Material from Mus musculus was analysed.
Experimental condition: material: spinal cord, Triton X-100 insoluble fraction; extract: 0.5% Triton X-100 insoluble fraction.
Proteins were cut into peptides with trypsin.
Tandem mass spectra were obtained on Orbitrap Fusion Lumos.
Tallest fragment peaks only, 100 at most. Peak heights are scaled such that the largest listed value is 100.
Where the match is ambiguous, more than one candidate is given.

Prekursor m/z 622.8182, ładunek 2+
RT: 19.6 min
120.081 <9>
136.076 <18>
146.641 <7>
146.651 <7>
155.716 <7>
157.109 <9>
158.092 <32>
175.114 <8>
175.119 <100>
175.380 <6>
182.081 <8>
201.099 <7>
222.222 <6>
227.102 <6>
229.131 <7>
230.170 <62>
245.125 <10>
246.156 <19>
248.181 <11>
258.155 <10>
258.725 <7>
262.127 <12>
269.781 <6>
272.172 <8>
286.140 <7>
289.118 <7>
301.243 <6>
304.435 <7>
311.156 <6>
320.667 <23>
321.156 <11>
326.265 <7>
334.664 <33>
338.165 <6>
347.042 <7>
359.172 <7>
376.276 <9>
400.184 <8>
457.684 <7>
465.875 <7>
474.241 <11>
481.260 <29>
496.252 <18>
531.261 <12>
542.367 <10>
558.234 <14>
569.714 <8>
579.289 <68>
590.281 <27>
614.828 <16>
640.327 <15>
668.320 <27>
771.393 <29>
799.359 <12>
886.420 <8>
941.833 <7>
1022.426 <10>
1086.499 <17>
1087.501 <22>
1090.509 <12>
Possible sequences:
1) (+229.16)-EDGHMVTAR 0.99
Formula: C48[13C]4H86N15[15N]O17S
Calculated mass: 1243.6182 Da
Precursor error: +2.9 ppm
Bonds covered: 7 of 8
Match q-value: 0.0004
Organism: Mus musculus
Neutral mass: 1243.622 Da
Peak assignments: 157.109 is y(1)-H2O, 158.092 is y(1)-NH3, 175.119 is y(1), 229.131 is y(2)-NH3, 230.170 is whole tag, 246.156 is y(2), 334.664 is b(4)++, 400.184 is b(5)++, 474.241 is b(2), 531.261 is b(3), 640.327 is a(4), 668.320 is b(4), 771.393 is y(7), 799.359 is b(5), 886.420 is y(8)